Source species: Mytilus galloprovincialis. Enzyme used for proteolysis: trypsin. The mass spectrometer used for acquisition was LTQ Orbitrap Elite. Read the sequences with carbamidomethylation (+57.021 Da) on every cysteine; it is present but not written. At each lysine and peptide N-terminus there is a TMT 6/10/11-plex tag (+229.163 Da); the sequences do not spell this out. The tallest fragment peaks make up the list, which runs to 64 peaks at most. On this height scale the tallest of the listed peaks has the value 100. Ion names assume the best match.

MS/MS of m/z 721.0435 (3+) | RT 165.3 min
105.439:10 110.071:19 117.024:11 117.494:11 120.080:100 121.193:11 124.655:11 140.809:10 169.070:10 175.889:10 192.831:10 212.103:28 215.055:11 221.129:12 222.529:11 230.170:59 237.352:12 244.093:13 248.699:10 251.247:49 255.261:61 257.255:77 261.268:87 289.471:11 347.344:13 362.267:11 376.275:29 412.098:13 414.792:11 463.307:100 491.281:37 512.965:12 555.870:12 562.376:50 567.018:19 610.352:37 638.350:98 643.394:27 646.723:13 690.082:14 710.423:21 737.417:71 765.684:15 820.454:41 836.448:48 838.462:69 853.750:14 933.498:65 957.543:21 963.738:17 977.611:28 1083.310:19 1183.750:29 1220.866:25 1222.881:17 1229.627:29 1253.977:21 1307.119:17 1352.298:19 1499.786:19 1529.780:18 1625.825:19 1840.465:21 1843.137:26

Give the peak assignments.
463.307 = y2, 120.080 = immonium F, 638.350 = b4, 737.417 = b5, 838.462 = b6, 933.498 = y6, 230.170 = tag ion, 562.376 = y3, 836.448 = y5, 820.454 = b6-H2O, 491.281 = b3, 610.352 = a4, 376.275 = y1

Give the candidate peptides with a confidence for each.
GFGFVTFQDPNCVSK
Estimated confidence: 99%

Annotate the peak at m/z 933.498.
m/z 933.498 is labelled y6, which refers to the last 6 residues (PNCVSK), charge 1+.